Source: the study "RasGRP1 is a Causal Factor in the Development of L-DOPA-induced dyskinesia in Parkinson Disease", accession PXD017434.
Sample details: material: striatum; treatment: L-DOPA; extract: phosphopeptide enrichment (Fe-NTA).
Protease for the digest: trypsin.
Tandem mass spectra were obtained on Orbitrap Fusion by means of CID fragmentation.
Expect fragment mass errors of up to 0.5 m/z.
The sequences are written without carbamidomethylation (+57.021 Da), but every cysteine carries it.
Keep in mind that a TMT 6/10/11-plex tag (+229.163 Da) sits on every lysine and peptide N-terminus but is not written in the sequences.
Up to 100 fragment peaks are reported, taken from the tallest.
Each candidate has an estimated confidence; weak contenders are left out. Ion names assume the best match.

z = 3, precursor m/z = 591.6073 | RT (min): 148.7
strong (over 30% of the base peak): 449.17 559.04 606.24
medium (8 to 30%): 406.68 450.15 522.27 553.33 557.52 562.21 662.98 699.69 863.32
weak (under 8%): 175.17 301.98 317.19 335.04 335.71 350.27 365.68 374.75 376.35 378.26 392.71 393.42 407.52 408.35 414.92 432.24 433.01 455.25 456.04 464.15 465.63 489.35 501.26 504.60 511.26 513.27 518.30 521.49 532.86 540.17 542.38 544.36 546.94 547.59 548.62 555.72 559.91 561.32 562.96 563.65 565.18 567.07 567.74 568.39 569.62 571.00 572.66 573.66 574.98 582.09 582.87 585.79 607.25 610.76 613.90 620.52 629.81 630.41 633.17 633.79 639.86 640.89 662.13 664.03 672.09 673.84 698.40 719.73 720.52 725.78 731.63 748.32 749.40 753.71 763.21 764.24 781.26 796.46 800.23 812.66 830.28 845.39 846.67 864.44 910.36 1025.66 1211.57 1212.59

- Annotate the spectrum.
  {"y_2": 335.04, "y_6^2": 374.75, "b_6-H3PO4^2": 406.68, "y_3": 449.17, "y_3 isotope": 450.15, "b_3": 501.26, "b_7^2": 513.27, "b_8-H3PO4^2": 522.27, "b_9-H3PO4^2": 557.52, "p-H3PO4^3": 559.04, "y_4": 562.21, "b_9^2": 606.24, "b_10-H3PO4^2": 613.90, "b_4": 630.41, "y_5": 633.17, "b_10^2": 662.98, "y_6": 748.32, "y_6 isotope": 749.40, "y_7": 863.32, "y_7 isotope": 864.44, "b_6": 910.36, "b_9": 1211.57, "b_9 isotope": 1212.59}

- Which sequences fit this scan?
  SLAES(+79.97)IDDALNCR [almost certain]